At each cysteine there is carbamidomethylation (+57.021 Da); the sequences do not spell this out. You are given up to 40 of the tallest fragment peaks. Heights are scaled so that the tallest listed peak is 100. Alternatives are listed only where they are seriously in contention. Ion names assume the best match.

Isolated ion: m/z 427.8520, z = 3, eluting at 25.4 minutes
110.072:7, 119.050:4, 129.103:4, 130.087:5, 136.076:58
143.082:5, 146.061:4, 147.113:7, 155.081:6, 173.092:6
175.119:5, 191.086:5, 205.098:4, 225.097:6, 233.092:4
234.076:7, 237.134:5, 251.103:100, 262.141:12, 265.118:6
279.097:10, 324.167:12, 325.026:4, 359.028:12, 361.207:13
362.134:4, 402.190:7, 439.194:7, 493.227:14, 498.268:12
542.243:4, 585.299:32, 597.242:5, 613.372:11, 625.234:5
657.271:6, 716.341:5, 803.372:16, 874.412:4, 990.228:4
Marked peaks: y1 at 147.113; y2 at 262.141; y3 at 361.207; y4 at 498.268; y5 at 585.299; y6 at 716.341; y7 at 803.372; y7++ at 402.190; y8 at 874.412; b2 at 279.097; y1-H2O at 129.103; y1-NH3 at 130.087; y9-H2O++ at 493.227; a2 at 251.103; internal SH at 225.097; internal HV at 237.134; internal SHV at 324.167; internal SHVD at 439.194; H immonium at 110.072; Y immonium at 136.076
ID: N[+0.9840]YEASMSHVDK (0.99)
Calculated monoisotopic mass: 1280.5343 Da
Precursor error: -0.1 ppm
Explained intensity: 75%
Precursor neutral mass: 1280.534 Da
Stretches of unproven order: N1-Y2

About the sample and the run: The sample derives from Homo sapiens. Digested with trypsin. Fragment ions were generated by HCD.